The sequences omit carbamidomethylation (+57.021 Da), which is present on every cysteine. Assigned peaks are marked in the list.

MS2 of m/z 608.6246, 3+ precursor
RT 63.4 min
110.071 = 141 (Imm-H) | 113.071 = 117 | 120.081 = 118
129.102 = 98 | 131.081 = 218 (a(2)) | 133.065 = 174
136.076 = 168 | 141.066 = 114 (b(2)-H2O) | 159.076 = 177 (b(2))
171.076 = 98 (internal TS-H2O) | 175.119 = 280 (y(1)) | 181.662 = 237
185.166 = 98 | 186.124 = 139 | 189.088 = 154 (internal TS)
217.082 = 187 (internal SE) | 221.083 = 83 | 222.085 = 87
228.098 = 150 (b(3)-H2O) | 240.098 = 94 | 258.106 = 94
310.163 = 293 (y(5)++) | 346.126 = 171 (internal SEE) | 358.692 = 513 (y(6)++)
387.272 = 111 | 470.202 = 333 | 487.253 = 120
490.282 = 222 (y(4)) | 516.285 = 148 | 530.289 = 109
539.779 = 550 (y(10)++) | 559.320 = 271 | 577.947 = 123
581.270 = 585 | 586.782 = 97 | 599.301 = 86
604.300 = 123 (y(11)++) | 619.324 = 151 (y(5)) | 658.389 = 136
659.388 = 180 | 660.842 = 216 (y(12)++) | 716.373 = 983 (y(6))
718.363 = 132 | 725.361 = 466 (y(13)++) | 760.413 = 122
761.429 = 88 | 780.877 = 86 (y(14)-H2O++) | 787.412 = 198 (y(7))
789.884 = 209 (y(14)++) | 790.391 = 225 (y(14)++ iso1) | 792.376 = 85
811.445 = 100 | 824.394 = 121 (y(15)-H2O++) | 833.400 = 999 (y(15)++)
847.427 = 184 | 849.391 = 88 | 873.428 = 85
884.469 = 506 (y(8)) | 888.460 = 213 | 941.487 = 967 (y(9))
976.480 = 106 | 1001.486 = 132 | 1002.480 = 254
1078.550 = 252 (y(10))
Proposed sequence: GTSEEIEHGPAPEMLAR
Chance of being right: 99%
Mods: none; Calculated mass: 1822.8520 Da; Bonds covered: 13 of 16; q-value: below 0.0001; From protein: Possible bifunctional enzyme: 2-hydroxyhepta-2,4-diene-1,7-dioate isomerase (HHDD isomerase) + cyclase/dehydrase (Rv0939, O86346); Taxon: Mycobacterium tuberculosis; Observed mass: 1822.852 Da

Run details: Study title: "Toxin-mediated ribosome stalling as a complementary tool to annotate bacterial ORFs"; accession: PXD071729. The sample analysed here came from Mycobacterium tuberculosis H37Rv. Digest: trypsin. Instrument = Orbitrap Eclipse.